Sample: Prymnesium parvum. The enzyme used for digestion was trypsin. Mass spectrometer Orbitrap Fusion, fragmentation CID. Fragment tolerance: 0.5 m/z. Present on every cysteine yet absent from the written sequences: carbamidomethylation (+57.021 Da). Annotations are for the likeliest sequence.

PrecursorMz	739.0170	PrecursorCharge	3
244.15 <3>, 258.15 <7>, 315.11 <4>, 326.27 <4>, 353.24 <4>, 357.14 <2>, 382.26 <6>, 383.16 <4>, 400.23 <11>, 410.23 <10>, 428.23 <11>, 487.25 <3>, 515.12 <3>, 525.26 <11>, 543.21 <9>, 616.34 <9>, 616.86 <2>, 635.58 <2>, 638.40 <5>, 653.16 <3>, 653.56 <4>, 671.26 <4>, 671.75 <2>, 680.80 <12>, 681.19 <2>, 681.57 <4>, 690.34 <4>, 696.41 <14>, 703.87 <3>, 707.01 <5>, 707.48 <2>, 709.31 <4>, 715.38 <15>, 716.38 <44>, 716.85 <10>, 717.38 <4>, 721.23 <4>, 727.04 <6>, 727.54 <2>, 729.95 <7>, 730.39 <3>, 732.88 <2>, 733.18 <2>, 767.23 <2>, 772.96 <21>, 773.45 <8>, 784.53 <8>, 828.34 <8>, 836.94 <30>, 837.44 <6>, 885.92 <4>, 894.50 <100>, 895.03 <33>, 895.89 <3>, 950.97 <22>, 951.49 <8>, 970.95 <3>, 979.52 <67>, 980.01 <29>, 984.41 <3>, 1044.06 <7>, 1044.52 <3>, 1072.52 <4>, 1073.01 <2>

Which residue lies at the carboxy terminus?
Arginine (R)

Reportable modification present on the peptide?
None to report.

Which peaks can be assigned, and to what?
616.34 → y10++
680.80 → y11++
716.38 → y12++
772.96 → y13++
836.94 → y14++
894.50 → y15++
950.97 → y16++
979.52 → y17++
1044.06 → y18++
696.41 → y18+++
1072.52 → y19++
715.38 → y19+++
258.15 → b3
315.11 → b4
428.23 → b5
543.21 → b6
671.26 → b7
784.53 → b8
984.41 → b10
410.23 → b5-H2O
525.26 → b6-H2O
400.23 → y3-H2O or a5

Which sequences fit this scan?
AGEGLDQIAEEEETEVPSRR [99%]